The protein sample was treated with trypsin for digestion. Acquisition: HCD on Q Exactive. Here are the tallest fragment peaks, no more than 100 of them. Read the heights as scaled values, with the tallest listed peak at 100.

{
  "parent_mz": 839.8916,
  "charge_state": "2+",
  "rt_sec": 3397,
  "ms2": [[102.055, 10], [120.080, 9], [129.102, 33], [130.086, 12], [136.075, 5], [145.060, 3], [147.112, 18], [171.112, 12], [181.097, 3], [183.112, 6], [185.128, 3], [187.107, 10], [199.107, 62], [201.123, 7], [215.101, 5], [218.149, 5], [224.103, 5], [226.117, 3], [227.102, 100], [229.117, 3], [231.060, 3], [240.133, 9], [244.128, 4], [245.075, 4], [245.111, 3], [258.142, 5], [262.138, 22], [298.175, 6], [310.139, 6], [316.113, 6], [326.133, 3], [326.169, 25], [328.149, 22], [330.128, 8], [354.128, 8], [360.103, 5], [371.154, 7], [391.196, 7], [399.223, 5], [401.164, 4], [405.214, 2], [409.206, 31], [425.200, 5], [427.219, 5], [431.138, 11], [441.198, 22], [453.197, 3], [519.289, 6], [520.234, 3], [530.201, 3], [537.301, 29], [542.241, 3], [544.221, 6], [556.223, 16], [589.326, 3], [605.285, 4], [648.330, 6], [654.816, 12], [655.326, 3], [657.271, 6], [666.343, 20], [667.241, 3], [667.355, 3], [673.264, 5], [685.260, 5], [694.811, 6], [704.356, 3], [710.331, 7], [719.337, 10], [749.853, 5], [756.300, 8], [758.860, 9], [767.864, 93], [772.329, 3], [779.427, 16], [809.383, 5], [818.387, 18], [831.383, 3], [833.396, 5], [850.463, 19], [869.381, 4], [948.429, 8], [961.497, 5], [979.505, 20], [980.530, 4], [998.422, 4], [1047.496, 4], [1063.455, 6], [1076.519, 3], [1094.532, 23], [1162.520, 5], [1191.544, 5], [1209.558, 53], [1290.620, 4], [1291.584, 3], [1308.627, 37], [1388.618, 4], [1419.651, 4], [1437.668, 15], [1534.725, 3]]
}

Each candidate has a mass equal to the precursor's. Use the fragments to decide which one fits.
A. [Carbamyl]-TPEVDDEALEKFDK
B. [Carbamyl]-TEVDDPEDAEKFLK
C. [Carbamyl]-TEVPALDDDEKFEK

Selected: A, [Carbamyl]-TPEVDDEALEKFDK. Matches (b and y ions) = 19 for A, 6 for B and 6 for C.

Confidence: 0.85
Ions assigned: 102.06 -> immonium E; 120.08 -> immonium F; 129.10 -> y1-H2O; 130.09 -> y1-NH3; 145.06 -> b1; 147.11 -> y1; 185.13 -> int(AL); 187.11 -> int(VD-CO); 199.11 -> int(PE-CO); 201.12 -> int(EV-CO); 215.10 -> int(VD); 224.10 -> b2-H2O; 227.10 -> int(PE); 229.12 -> int(EV); 231.06 -> int(DD); 240.13 -> int(EK-H2O); 244.13 -> y2-H2O; 245.08 -> int(DE); 245.11 -> y2-NH3; 258.14 -> int(EK); 262.14 -> y2; 316.11 -> int(DEA); 326.17 -> int(PEV); 330.13 -> int(VDD); 360.10 -> int(DDE); 371.15 -> b3; 391.20 -> y3-H2O; 405.21 -> int(EKF); 409.21 -> y3; 431.14 -> int(DDEA); 441.20 -> int(PEVD); 519.29 -> y4-H2O; 520.23 -> int(EKFD); 537.30 -> y4; 556.22 -> int(PEVDD); 605.29 -> y10++; 648.33 -> y5-H2O; 654.82 -> y11++; 666.34 -> y5; 685.26 -> int(PEVDDE); 710.33 -> y12-H2O++; 719.34 -> y12++; 758.86 -> y13-H2O++; 767.86 -> y13++; 779.43 -> y6; 831.38 -> p-NH3++; 850.46 -> y7; 961.50 -> y8-H2O; 979.51 -> y8; 1076.52 -> y9-H2O; 1094.53 -> y9; 1191.54 -> y10-H2O; 1209.56 -> y10; 1290.62 -> y11-H2O; 1308.63 -> y11; 1419.65 -> y12-H2O; 1437.67 -> y12; 1534.73 -> y13